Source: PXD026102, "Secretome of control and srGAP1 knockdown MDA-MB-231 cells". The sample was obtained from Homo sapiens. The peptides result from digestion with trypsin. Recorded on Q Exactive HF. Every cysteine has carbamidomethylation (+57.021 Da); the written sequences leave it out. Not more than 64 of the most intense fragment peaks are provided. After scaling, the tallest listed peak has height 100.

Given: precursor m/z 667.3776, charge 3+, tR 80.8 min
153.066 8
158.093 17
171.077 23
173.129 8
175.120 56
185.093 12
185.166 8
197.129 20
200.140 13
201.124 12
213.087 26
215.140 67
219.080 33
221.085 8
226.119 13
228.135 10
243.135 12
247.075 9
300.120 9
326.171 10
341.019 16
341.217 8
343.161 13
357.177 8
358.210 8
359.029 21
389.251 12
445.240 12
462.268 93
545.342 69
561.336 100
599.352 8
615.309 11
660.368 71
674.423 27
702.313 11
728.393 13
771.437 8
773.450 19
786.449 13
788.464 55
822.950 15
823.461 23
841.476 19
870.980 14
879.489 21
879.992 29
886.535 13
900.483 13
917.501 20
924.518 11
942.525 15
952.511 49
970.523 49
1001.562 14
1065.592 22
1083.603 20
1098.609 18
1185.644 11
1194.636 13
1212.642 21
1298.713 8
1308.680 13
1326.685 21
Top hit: ELLSRLEELENLVSSLR, firm
Modifications: none; Mass error: +8.0 ppm; Cleavages seen: 11 of 16; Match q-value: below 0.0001; Organism: Homo sapiens
Labelled peaks:
153.066 8 unknown
158.093 17 y1-NH3
171.077 23 unknown
173.129 8 internal LS-CO
175.120 56 y1
185.093 12 unknown
185.166 8 unknown
197.129 20 unknown
200.140 13 internal NL-CO
201.124 12 internal LS
213.087 26 unknown
215.140 67 a2
219.080 33 unknown
221.085 8 unknown
226.119 13 unknown
228.135 10 internal NL
243.135 12 b2
247.075 9 unknown
300.120 9 unknown
326.171 10 unknown
341.019 16 unknown
341.217 8 unknown
343.161 13 unknown
357.177 8 internal LEN
358.210 8 y3-NH3
359.029 21 unknown
389.251 12 unknown
445.240 12 y4-NH3
462.268 93 y4
545.342 69 unknown
561.336 100 y5
599.352 8 b5
615.309 11 unknown
660.368 71 unknown
674.423 27 y6
702.313 11 unknown
728.393 13 unknown
771.437 8 y7-NH3
773.450 19 unknown
786.449 13 unknown
788.464 55 y7
822.950 15 y14++
823.461 23 b7-H2O
841.476 19 b7
870.980 14 y15-NH3++
879.489 21 y15++
879.992 29 y15++ isotope
886.535 13 unknown
900.483 13 y8-NH3
917.501 20 y8
924.518 11 unknown
942.525 15 a8
952.511 49 b8-H2O
970.523 49 b8
1001.562 14 unknown
1065.592 22 b9-H2O
1083.603 20 b9
1098.609 18 unknown
1185.644 11 unknown
1194.636 13 b10-H2O
1212.642 21 b10
1298.713 8 unknown
1308.680 13 b11-H2O
1326.685 21 b11
Probably co-isolated: DMIDNLLSPDLIDGVLTR (3+, m/z 667.35): b2 247.08, y3 389.25, y5 545.34, y6 660.37, b6 702.31, y7 773.45, y8 886.54, y9 1001.56, y10 1098.61, y11 1185.64